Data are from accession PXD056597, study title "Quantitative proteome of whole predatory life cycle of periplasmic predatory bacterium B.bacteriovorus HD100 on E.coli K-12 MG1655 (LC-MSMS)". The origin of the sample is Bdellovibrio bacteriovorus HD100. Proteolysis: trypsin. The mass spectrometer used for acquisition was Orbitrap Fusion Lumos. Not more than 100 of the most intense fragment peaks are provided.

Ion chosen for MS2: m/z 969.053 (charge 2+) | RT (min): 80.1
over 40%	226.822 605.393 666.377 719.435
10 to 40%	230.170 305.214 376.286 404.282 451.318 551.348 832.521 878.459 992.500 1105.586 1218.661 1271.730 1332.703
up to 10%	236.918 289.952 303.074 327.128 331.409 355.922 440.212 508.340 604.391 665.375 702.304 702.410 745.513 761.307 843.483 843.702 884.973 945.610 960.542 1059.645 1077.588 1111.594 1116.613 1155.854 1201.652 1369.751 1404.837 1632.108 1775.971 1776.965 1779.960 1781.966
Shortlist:
1. [TMTpro]-VFDPDNIINPGK[TMTpro] | 0.99
Mods: a TMTpro tag on the N-terminus and a TMTpro tag on K12
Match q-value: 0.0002
Observed mass: 1936.091 Da
Order not fixed by the main ion series: P4-D5
Peak identities:
y3: 605.393
b3: 666.377
y4: 719.435
b1: 404.282
b6: 992.500
y9: 1271.730
b7: 1105.586
b9: 1332.703
b8: 1218.661
a1: 376.286
y1: 451.318
y5: 832.521
b5: 878.459
tag ion: 305.214
b2: 551.348
precursor-NH3^2: 960.542
y7: 1059.645
y2: 508.340
y6: 945.610
y4-NH3: 702.410
int PDNI: 440.212
a7: 1077.588
b8-NH3: 1201.652
int PDN: 327.128